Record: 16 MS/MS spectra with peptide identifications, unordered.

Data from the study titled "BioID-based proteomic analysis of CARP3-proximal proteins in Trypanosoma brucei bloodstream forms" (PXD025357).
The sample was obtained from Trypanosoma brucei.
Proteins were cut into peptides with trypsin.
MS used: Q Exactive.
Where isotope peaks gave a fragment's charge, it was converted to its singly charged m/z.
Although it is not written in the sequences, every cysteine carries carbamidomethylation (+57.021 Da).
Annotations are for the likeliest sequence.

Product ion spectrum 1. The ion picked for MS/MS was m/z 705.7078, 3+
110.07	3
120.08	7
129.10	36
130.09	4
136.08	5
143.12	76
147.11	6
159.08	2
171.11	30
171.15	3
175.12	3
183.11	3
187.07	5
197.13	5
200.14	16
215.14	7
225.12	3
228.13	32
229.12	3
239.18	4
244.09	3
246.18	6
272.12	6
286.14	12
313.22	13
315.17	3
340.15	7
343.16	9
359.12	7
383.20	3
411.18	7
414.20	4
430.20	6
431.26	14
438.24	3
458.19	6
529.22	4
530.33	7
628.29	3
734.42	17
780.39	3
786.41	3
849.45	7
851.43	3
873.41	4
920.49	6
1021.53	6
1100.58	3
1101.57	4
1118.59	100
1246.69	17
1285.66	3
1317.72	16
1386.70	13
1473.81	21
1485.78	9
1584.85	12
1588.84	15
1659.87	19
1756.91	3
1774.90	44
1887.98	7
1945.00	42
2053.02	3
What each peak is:
120.08	Imm-F
129.10	y1-H2O
130.09	y1-NH3
143.12	a2
147.11	y1
159.08	DA-CO internal
171.11	b2
187.07	DA internal
200.14	a3
228.13	b3
229.12	LD internal
244.09	ADG internal
246.18	y2
272.12	DGV internal
286.14	GLD internal
343.16	ADGV internal
359.12	DADG internal
431.26	y4
438.24	b5-H2O
530.33	y5
734.42	y7
780.39	b9-H2O
786.41	y16-NH3²⁺
849.45	y8
851.43	b10-H2O
920.49	y9
1021.53	y10
1100.58	y11-H2O
1118.59	y11
1246.69	y12
1317.72	y13
1473.81	y15
1588.84	y16
1659.87	y17
1774.90	y18
1887.98	y19
1945.00	y20
Best match: GLGLDADGVAKPTADGFVGQVK
Posterior probability: 0.99
Chemical formula: C93H151N25O31 | Calculated mass: 2114.1008 Da | Error: +0.4 ppm | Backbone bonds with an ion: 17 of 21 | Species: Trypanosoma brucei

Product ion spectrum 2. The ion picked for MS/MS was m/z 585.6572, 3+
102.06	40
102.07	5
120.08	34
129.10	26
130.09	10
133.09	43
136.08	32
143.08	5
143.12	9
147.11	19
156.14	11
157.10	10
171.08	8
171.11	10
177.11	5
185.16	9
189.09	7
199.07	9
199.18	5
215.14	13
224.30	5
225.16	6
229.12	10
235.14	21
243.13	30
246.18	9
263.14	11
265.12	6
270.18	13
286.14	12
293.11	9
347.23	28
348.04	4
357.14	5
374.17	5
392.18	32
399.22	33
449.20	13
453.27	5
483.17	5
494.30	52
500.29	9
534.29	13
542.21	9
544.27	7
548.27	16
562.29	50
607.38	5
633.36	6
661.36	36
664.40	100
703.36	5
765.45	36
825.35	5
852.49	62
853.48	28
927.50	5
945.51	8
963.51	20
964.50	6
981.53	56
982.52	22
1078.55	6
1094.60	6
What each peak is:
102.06	Imm-E
120.08	Imm-F
129.10	y1-H2O
130.09	y1-NH3
136.08	Imm-Y
143.12	a2
147.11	y1
157.10	GV internal
171.08	ST-H2O internal
171.11	b2
189.09	ST internal
215.14	IE-CO internal
229.12	VE internal
235.14	YV-CO internal
243.13	IE internal
246.18	y2
263.14	YV internal
265.12	EY-CO internal
270.18	b3
286.14	GVE internal
293.11	EY internal
347.23	y3
392.18	VEY internal
399.22	b4
449.20	GVEY internal
494.30	y4
534.29	a5
544.27	b5-H2O
562.29	b5
607.38	y5
633.36	a6
661.36	b6
664.40	y6
765.45	y7
852.49	y8
963.51	y9-H2O
964.50	y9-NH3
981.53	y9
1094.60	y10
Best match: LGVEYVIESTGLFTVK
Posterior probability: 0.99
Chemical formula: C82H131N17O25 | Calculated mass: 1753.9502 Da | Error: -0.2 ppm | Backbone bonds with an ion: 14 of 15

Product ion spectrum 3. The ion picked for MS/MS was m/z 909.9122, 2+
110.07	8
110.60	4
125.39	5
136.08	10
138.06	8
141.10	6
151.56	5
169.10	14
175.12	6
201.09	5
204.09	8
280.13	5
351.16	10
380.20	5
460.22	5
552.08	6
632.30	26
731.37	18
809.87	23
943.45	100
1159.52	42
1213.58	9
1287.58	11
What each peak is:
136.08	Imm-Y
141.10	AP-CO internal
169.10	AP internal
175.12	y1
201.09	b2
280.13	b3-H2O
351.16	b4-H2O
460.22	PAYQ internal
632.30	y6
731.37	y7
809.87	y15²⁺
943.45	y9
1159.52	y11
1287.58	y12
Best match: EAPAYQSEPDVGEGVDR
Posterior probability: 0.90
Chemical formula: C76H115N21O31 | Calculated mass: 1817.8068 Da | Error: +1.7 ppm | Backbone bonds with an ion: 7 of 16 | Species: Trypanosoma brucei

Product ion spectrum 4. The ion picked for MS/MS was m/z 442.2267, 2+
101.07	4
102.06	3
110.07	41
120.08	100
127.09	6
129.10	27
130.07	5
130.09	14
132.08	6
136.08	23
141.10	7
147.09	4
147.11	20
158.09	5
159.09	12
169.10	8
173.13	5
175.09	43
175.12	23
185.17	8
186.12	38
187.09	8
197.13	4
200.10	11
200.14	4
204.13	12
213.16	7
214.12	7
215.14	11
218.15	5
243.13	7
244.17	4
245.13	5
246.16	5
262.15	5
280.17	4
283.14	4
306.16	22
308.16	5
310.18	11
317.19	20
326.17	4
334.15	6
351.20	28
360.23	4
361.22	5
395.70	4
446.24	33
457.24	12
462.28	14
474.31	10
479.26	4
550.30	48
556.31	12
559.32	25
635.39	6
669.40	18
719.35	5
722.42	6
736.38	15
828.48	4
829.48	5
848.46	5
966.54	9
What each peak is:
101.07	Imm-Q
120.08	Imm-F
129.10	y1-H2O
130.09	y1-NH3
147.11	y1
159.09	Imm-W
186.12	y2-H2O
204.13	y2
306.16	a2
334.15	b2
351.20	y3
479.26	y4
550.30	y5
719.35	y6-NH3
736.38	y6
Best match: FWAQFGK
Posterior probability: 0.99
Chemical formula: C45H58N10O9 | Calculated mass: 882.4388 Da | Error: +0.0 ppm | Backbone bonds with an ion: 6 of 6 | Species: Trypanosoma brucei

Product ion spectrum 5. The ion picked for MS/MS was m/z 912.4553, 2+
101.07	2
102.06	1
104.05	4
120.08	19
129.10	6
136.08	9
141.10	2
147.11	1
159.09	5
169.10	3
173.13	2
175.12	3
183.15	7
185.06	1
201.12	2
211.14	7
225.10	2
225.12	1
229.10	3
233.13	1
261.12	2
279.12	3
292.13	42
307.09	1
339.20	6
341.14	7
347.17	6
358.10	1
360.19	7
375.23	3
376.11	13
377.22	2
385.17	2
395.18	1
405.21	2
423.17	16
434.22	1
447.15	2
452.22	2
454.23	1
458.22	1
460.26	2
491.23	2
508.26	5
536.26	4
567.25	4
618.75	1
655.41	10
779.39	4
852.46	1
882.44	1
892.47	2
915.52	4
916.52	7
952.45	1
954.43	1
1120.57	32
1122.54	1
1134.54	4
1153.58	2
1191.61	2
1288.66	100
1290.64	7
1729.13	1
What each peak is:
104.05	Imm-M
120.08	Imm-F
141.10	PA-CO internal
169.10	PA internal
173.13	VT-CO internal
175.12	y1
183.15	LP-CO internal
201.12	VT internal
211.14	LP internal
229.10	PM internal
279.12	FM internal
292.13	b3
375.23	y3
395.18	a4
423.17	b4
508.26	a5
536.26	b5
779.39	y7
892.47	y8
1120.57	y10
1191.61	y11
1288.66	y12
Best match: SGFMLPAPMLTSTDVTR
Posterior probability: 0.99
Chemical formula: C79H130N20O25S2 | Calculated mass: 1822.8957 Da | Error: +0.2 ppm | Backbone bonds with an ion: 9 of 16 | Species: Trypanosoma brucei

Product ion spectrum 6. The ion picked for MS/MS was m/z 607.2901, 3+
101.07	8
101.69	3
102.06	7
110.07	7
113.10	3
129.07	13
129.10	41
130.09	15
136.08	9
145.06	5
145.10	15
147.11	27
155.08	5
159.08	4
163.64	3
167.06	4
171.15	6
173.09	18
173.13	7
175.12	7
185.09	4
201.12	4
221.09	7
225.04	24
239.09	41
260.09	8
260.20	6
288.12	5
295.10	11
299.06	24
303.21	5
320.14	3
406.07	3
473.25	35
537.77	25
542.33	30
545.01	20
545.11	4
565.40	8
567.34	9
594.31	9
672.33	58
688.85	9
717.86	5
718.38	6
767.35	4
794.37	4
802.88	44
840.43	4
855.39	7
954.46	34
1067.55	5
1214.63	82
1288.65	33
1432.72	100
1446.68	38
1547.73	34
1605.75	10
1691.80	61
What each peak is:
101.07	a2
102.06	Imm-E
129.07	b2
175.12	y1
260.09	SGD internal
473.25	y10²⁺
537.77	y11²⁺
594.31	y12²⁺
794.37	y17-NH3²⁺
802.88	y17²⁺
1288.65	y13
1432.72	y15
1547.73	y16
1691.80	y18
Best match: GASGDGSTLESRPGSAGASR
Posterior probability: 0.90
Chemical formula: C70H118N26O31 | Calculated mass: 1818.8456 Da | Error: +1.6 ppm | Backbone bonds with an ion: 9 of 19 | Species: Trypanosoma brucei

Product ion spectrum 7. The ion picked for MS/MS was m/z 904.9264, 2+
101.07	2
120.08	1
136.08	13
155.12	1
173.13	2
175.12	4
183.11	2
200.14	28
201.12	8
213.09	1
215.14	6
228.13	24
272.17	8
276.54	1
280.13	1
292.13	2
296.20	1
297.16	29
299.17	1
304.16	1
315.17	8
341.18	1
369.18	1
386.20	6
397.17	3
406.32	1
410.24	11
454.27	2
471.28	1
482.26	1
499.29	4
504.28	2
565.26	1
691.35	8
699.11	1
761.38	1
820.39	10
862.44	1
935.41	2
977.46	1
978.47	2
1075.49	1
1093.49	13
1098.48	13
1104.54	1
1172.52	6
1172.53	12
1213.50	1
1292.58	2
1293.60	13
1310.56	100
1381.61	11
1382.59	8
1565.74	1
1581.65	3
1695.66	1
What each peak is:
120.08	Imm-F
136.08	Imm-Y
173.13	IS-CO internal
175.12	y1
183.11	IS-H2O internal
200.14	a2
201.12	IS internal
213.09	PD internal
228.13	b2
272.17	y2
292.13	GSF internal
297.16	b3-H2O
315.17	b3
410.24	b4-H2O
482.26	b5-NH3
499.29	b5
691.35	y7
820.39	y8
935.41	y9
1098.48	y10
1213.50	y11
1310.56	y12
1381.61	y13
Best match: NISLAPDYDEGSFGAPR
Posterior probability: 0.99
Chemical formula: C79H117N21O28 | Calculated mass: 1807.8377 Da | Error: +0.3 ppm | Backbone bonds with an ion: 11 of 16 | Species: Trypanosoma brucei

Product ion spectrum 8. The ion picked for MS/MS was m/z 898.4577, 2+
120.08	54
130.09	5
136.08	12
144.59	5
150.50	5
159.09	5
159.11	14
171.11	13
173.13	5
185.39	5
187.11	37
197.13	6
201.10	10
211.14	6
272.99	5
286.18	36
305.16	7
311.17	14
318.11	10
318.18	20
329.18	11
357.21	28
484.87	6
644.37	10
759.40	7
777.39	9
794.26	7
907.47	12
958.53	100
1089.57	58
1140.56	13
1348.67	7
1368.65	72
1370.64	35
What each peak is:
120.08	Imm-F
159.11	a2
171.11	VA internal
187.11	b2
211.14	PL internal
286.18	b3
357.21	b4
644.37	y6
759.40	y7
1140.56	y10
1368.65	y12
Best match: SVVAAPMSFFDTTPLGR
Posterior probability: 0.90
Chemical formula: C81H126N20O24S | Calculated mass: 1794.8975 Da | Error: +1.9 ppm | Backbone bonds with an ion: 7 of 16 | Species: Trypanosoma brucei

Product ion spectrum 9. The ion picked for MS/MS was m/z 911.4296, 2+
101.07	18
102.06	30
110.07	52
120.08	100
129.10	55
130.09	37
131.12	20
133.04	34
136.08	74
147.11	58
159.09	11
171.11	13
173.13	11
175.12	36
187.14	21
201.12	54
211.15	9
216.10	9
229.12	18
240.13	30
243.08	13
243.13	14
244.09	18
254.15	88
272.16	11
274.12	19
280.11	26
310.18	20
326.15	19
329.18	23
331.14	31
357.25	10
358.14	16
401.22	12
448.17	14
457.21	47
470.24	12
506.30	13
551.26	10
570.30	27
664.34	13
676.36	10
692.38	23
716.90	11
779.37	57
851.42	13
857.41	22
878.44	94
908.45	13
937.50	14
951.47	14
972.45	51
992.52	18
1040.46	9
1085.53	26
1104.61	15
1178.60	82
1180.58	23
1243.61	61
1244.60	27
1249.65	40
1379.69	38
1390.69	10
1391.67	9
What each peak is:
120.08	Imm-F
129.10	y1-H2O
130.09	y1-NH3
133.04	Imm-C(cam)
136.08	Imm-Y
147.11	y1
159.09	Imm-W
254.15	b3-H2O
272.16	b3
310.18	y2
457.21	y3
506.30	y4-CH4SO
570.30	y4
692.38	y5-CH4SO
857.41	y6
908.45	y7-CH4SO
972.45	y7
1085.53	y8
1243.61	y10
1390.69	y11
Best match: GTLCFGTIDTWLM[Oxidation]YK
Posterior probability: 0.98
Chemical formula: C83H124N18O24S2 | Calculated mass: 1820.8477 Da | Error: -1.7 ppm | Backbone bonds with an ion: 10 of 14 | Species: Trypanosoma brucei

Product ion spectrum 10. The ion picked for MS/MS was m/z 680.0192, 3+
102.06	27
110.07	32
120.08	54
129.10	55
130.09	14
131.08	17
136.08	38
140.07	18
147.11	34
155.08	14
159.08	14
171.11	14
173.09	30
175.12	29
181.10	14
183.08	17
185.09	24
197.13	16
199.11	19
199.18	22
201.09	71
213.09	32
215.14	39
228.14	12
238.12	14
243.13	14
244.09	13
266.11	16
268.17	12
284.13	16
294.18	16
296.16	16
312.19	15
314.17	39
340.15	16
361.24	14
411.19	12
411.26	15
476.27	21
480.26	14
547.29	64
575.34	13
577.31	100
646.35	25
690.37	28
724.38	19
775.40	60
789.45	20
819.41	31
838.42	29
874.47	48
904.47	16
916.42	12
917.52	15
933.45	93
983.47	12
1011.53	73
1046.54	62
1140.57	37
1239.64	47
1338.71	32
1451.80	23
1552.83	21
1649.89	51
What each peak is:
102.06	a1
110.07	Imm-H
175.12	y1
213.09	b2-H2O
284.13	b3-H2O
294.18	PTI-H2O internal
312.19	PTI internal
411.26	PTIV internal
547.29	y5
646.35	y6
775.40	y7
874.47	y8
1011.53	y9
1140.57	y10
1239.64	y11
1338.71	y12
1451.80	y13
1552.83	y14
1649.89	y15
Best match: ETASPTIVVEHVEVPSTSR
Posterior probability: 0.99
Chemical formula: C87H144N24O32 | Calculated mass: 2037.0378 Da | Error: -1.0 ppm | Backbone bonds with an ion: 12 of 18 | Species: Trypanosoma brucei

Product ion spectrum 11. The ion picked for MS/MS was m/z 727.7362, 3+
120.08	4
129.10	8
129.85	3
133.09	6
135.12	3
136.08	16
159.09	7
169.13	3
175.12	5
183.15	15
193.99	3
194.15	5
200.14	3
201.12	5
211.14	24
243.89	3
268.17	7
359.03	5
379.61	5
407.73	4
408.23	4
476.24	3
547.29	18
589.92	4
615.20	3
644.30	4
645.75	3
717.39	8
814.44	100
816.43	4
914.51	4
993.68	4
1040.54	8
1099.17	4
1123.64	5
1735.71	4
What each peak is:
120.08	Imm-F
129.10	a2
175.12	y1
183.15	PI-CO internal
201.12	LS internal
211.14	PI internal
268.17	PGL internal
407.73	y8²⁺
408.23	y8²⁺+i
476.24	y4
547.29	y5
717.39	y7
814.44	y8
1040.54	b11-H2O
1123.64	y11
Best match: VGDGFLSVPSVPIVPGLAVSDR
Posterior probability: 0.90
Chemical formula: C99H161N25O30 | Calculated mass: 2180.1841 Da | Error: +1.2 ppm | Backbone bonds with an ion: 6 of 21 | Species: Trypanosoma brucei

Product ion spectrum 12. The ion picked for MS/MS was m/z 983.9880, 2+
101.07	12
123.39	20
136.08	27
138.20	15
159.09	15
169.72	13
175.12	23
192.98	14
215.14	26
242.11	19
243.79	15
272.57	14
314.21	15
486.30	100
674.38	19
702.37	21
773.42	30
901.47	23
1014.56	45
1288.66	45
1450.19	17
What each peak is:
101.07	Imm-Q
175.12	y1
215.14	TL internal
242.11	b3-H2O
486.30	y4
702.37	y6
773.42	y7
901.47	y8
1014.56	y9
Best match: TSAFCICLLQASEPTLR
Posterior probability: 0.90
Chemical formula: C84H139N23O27S2 | Calculated mass: 1965.9652 Da | Error: -1.9 ppm | Backbone bonds with an ion: 6 of 16 | Species: Trypanosoma brucei

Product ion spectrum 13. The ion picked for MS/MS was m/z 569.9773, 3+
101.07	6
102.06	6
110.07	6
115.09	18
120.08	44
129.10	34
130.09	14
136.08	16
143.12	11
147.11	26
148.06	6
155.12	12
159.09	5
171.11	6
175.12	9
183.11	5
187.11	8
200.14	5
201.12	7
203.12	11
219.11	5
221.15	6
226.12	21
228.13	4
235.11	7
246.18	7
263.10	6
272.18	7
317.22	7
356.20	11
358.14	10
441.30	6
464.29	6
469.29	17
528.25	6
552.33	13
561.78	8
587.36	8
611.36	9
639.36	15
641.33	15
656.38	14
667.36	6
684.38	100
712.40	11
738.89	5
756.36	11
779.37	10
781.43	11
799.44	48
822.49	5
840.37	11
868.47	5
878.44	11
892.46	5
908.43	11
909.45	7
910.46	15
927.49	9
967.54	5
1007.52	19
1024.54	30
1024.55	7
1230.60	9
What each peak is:
101.07	Imm-Q
120.08	Imm-F
129.10	y1-H2O
130.09	y1-NH3
143.12	AV-CO internal
147.11	y1
171.11	AV internal
219.11	FA internal
226.12	PQ internal
246.18	y2
317.22	y3
356.20	b3
441.30	a4
464.29	y4
469.29	b4
552.33	b5-H2O
611.36	y5
656.38	a6
667.36	b6-NH3
684.38	b6
712.40	y6
781.43	b7
799.44	y7
892.46	b8-NH3
927.49	y8
1007.52	y9-NH3
1024.54	y9
Best match: RQAITNPQSTFFAVK
Posterior probability: 0.99
Chemical formula: C77H122N22O22 | Calculated mass: 1706.9104 Da | Error: -0.2 ppm | Backbone bonds with an ion: 11 of 14 | Species: Trypanosoma brucei

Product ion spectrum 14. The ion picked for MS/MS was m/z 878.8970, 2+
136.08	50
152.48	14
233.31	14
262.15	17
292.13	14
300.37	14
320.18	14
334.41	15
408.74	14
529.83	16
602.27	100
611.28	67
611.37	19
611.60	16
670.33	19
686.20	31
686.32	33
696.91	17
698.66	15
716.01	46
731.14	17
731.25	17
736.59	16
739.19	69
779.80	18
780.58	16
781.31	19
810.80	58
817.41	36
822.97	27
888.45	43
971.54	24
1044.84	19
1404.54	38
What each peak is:
136.08	Imm-Y
262.15	y2
292.13	b2
817.41	y8
888.45	y9
Best match: YQTEM[Oxidation]EAAGADNVVSR
Posterior probability: 0.90
Chemical formula: C71H113N21O29S | Calculated mass: 1755.7734 Da | Error: +3.5 ppm | Backbone bonds with an ion: 4 of 15 | Species: Trypanosoma brucei

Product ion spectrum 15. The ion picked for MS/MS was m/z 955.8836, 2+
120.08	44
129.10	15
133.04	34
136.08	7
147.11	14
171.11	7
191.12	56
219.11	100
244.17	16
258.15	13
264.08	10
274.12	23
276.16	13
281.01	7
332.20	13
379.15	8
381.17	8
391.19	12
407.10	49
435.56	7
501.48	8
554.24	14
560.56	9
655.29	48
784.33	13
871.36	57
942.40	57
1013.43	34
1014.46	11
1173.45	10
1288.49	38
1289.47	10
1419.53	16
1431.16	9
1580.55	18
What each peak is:
120.08	Imm-F
129.10	y1-H2O
133.04	Imm-C(cam)
136.08	Imm-Y
147.11	y1
191.12	a2
219.11	b2
258.15	y2-H2O
274.12	IC internal
276.16	y2
332.20	b3
391.19	y3
407.10	CMD internal
554.24	y4
655.29	y5
784.33	y6
871.36	y7
942.40	y8
1013.43	y9
1173.45	y10
1288.49	y11
1419.53	y12
Best match: FAICMDCAASETYDEK
Posterior probability: 0.99
Chemical formula: C79H119N19O30S3 | Calculated mass: 1909.7532 Da | Error: -0.3 ppm | Backbone bonds with an ion: 14 of 15 | Species: Trypanosoma brucei

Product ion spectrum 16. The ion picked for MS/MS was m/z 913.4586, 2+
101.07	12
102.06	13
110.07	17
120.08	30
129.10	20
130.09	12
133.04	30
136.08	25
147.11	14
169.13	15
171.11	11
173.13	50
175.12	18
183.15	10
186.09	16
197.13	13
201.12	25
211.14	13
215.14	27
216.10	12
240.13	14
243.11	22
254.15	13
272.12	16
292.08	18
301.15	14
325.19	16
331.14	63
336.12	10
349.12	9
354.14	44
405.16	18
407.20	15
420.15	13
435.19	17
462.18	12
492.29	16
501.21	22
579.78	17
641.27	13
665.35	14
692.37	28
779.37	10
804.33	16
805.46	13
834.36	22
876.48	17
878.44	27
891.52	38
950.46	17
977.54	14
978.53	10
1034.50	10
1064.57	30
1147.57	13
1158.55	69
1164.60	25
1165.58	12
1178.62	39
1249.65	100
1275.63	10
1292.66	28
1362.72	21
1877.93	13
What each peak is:
101.07	Imm-Q
129.10	a2
136.08	Imm-Y
175.12	y1
272.12	b3
407.20	a4
435.19	b4
950.46	y8
1147.57	y10-NH3
1164.60	y10
1275.63	y11-NH3
1292.66	y11
Best match: VGDYVQTIDDMSTLLR
Posterior probability: 0.90
Chemical formula: C78H128N20O28S | Calculated mass: 1824.8928 Da | Error: +5.4 ppm | Backbone bonds with an ion: 6 of 15 | Species: Trypanosoma brucei